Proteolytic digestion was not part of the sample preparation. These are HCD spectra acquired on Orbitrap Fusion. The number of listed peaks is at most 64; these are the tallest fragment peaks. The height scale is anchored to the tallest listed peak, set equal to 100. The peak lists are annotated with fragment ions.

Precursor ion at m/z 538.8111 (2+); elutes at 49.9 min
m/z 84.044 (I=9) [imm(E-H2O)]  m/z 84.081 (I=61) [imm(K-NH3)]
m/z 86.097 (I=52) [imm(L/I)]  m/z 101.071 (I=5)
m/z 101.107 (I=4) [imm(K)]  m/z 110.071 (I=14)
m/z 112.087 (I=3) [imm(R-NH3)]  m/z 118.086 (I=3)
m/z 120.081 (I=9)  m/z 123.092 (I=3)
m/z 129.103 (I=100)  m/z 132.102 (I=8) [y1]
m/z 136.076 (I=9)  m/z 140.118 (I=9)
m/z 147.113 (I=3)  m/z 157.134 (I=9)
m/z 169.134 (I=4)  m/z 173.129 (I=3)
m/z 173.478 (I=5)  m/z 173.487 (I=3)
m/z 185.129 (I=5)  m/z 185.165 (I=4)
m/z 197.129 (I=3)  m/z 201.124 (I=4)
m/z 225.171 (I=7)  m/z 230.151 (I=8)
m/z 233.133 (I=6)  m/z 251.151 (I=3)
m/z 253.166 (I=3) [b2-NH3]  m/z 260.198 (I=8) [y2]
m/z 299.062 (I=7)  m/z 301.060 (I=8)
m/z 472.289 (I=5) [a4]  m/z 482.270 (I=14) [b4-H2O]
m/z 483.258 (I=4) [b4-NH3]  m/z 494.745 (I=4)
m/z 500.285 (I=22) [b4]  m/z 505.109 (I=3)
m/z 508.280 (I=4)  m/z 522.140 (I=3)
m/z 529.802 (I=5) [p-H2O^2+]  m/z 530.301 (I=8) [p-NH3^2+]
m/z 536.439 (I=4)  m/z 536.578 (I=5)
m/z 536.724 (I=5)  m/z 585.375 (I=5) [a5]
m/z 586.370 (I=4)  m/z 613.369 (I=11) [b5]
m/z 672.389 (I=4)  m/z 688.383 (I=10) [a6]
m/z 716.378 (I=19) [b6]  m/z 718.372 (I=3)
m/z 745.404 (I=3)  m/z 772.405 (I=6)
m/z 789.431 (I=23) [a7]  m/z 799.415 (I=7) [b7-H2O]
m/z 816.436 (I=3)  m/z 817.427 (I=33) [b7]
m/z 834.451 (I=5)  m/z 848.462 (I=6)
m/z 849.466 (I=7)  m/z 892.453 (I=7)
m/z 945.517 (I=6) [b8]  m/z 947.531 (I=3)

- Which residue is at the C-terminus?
  Leucine or isoleucine (L/I).

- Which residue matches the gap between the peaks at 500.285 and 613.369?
  gap=113.084; residue=leucine or isoleucine (L/I); residue mass=113.084

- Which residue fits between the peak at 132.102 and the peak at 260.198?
  Taking the difference yields 128.096, in agreement with lysine (K), residue mass 128.095.

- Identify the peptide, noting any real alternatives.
  * RLTEICTKI (99%)